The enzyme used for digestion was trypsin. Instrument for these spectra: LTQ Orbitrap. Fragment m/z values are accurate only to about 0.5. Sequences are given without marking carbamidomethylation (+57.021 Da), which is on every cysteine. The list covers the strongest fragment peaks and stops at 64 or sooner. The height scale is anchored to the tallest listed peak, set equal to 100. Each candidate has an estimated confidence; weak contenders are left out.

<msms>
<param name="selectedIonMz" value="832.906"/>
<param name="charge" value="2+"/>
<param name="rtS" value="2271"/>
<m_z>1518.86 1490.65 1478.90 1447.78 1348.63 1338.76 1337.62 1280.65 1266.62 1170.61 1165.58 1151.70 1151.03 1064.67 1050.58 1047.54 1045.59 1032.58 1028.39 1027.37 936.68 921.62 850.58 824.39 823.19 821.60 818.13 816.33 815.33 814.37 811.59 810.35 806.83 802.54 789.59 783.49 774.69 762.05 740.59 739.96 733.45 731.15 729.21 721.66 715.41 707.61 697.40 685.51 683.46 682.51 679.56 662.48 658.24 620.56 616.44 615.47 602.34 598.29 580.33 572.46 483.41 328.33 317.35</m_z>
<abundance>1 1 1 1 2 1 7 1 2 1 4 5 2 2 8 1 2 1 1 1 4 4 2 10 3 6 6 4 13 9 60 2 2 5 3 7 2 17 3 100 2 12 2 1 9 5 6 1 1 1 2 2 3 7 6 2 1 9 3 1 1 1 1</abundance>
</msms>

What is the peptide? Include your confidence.
1. VSPDDSQDNSPSLGIK[Label:13C(6)] [99%]

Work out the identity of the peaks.
620.56 -> y6, 707.61 -> y7, 731.15 -> y14-H2O^2+, 739.96 -> y14^2+, 783.49 -> y15^2+, 821.60 -> y8, 936.68 -> y9, 1151.70 -> y11, 1266.62 -> y12

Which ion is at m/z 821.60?
At m/z 821.60: y8, corresponding to the last 8 residues (NSPSLGIK), charge 1+.

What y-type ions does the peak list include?
y6, y7, y8, y9, y11, y12, y14 and y15.

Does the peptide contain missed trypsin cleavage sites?
No missed cleavages.